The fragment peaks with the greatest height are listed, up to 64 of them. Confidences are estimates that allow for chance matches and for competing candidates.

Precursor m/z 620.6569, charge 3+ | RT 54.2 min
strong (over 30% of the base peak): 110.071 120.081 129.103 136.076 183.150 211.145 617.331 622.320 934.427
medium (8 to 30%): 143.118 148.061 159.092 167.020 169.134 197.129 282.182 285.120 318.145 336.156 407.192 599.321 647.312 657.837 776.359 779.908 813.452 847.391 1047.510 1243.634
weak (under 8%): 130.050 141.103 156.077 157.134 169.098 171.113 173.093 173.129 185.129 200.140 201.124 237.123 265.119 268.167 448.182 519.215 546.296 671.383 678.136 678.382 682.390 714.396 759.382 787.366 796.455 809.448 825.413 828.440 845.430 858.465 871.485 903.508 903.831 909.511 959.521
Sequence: PLATYAPVISAEKAYHE [high]
Formula: C86H130N20O26; Calculated monoisotopic mass: 1858.9465 Da; Precursor mass error: +1.3 ppm; Share of listed intensity explained: 68%; Cleavages seen: 13 of 16; Measured neutral mass: 1858.949 Da; Order not fixed by the main ion series: P1-L2, T4-Y5, P7-V8
Ion assignments:
110.071	imm(H)
130.050	y1-H2O+
136.076	imm(Y)
141.103	int(AP-CO)
148.061	y1+
157.134	int(LA-CO)
169.098	int(AP)
169.134	int(PV-CO)
173.093	int(AT)
173.129	int(IS-CO)
183.150	a2+
185.129	int(LA)
197.129	int(PV)
200.140	int(KA)
201.124	int(IS)
211.145	b2+
237.123	int(TY-CO)
265.119	int(TY)
268.167	int(APV)
282.182	b3+
285.120	y2+
318.145	int(ATY-H2O)
336.156	int(ATY)
407.192	int(ATYA)
448.182	y3+
519.215	y4+
546.296	b5+
599.321	b6-H2O+
617.331	b6+
622.320	y11++
647.312	y5+
657.837	y12++
776.359	y6+
779.908	b15-NH3++
813.452	b8+
825.413	y15++
847.391	y7+
934.427	y8+
1047.510	y9+
1243.634	y11+

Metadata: Species in the dataset: Escherichia coli and Homo sapiens. Sample details: strain: A549; material: cells. No digest: the peptides were measured without adding a protease. MS instrument: Orbitrap Exploris 480 | fragmentation: HCD.